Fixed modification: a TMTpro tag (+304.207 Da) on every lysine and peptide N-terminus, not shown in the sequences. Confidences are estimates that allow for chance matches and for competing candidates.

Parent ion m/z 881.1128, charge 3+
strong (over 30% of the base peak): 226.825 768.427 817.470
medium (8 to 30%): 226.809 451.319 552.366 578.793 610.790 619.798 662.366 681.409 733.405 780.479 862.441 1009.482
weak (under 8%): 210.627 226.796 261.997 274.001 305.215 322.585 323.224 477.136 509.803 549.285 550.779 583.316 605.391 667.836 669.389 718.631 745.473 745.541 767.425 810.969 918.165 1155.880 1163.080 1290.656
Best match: EDIAEM[Oxidation]QTIYDTMVETK
Confidence in the match: very strong, 99%
Not ruled out: -
PTMs: oxidation on M6
Chemical formula: C101[13C]14H187N21[15N]4O40S2
Theoretical neutral mass: 2640.3160 Da
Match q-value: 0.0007
Protein: Putative flp pilus assembly protein CpaB (CpaB, Q6MRH1)
Location: 49-65
Species: Bdellovibrio bacteriovorus
Precursor neutral mass: 2640.317 Da
Explained peaks: 780.479 is y(4); 451.319 is y(1); 862.441 is b(5); 681.409 is y(3); 552.366 is y(2); 733.405 is b(4); 662.366 is b(3); 1009.482 is b(6); 1290.656 is y(8); 549.285 is b(2); 305.215 is tag ion

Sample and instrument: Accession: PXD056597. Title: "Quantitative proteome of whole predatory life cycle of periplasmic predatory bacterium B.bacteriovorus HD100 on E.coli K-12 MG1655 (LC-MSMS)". The sample was prepared from Bdellovibrio bacteriovorus HD100. Sample conditions: strain: HD100 and K-12 MG1655; material: cell pellet; genotype: wild type; medium: Ca/HEPES buffer. Digestion of the proteins employed trypsin. Run on Orbitrap Fusion Lumos.